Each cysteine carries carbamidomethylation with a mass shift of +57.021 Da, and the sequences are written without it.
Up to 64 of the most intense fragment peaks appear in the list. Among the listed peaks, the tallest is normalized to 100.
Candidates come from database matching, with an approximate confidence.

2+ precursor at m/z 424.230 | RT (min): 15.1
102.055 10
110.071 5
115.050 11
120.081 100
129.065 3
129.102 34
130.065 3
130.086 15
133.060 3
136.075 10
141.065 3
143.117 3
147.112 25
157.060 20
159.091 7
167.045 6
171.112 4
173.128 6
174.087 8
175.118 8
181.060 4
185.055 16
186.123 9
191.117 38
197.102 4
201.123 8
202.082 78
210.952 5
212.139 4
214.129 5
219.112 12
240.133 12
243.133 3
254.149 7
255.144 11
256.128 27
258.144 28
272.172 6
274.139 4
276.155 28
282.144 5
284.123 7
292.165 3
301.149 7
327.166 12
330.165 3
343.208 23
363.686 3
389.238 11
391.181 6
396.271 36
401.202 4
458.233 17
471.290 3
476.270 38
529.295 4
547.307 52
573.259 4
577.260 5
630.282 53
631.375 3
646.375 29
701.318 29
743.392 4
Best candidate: SNVASLEK, very high
PTMs: none
Formula: C35H62N10O14
Order not fixed by the main ion series: S1-N2
Ion assignments: b2 (202.082), y5 (547.307), y4 (476.270), y1-18 (129.102), y6 (646.375), y2 (276.155), y2-18 (258.144), y1 (147.112), b2-17 (185.055), y1-17 (130.086), y3 (389.238), E immonium (102.055), a2 (174.087), b3-17 (284.123), b3 (301.149), y7-17 (743.392), internal ASLE (401.202), y5-18 (529.295), internal SLE (330.165)

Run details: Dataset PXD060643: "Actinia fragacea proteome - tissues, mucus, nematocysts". This sample is of Actinia fragacea origin. Sample details: material: nematocysts; extract: SDT buffer protein extract, trypsin digest. The proteins underwent trypsin digestion. Recorded on Q Exactive HF.